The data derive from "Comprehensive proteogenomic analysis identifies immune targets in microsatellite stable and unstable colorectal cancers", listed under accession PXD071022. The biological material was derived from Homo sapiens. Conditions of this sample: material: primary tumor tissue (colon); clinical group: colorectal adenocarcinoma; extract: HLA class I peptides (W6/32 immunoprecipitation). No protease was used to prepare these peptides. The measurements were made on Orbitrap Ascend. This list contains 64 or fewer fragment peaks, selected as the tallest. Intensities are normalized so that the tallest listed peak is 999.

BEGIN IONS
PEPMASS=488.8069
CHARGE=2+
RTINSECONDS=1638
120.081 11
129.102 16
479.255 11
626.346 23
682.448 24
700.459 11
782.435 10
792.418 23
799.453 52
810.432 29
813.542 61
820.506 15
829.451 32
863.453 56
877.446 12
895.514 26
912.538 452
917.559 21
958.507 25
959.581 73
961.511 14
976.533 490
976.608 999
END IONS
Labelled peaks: 820.506 = y7; 682.448 = b6; 976.608 = prec
Assignment: RKIGARIY, 90%
Modifications: none; Chemical formula: C44H77N15O10; Calculated mass: 975.5978 Da; Precursor error: +1.5 ppm; From protein: Plastin-1 (PLS1, Q14651)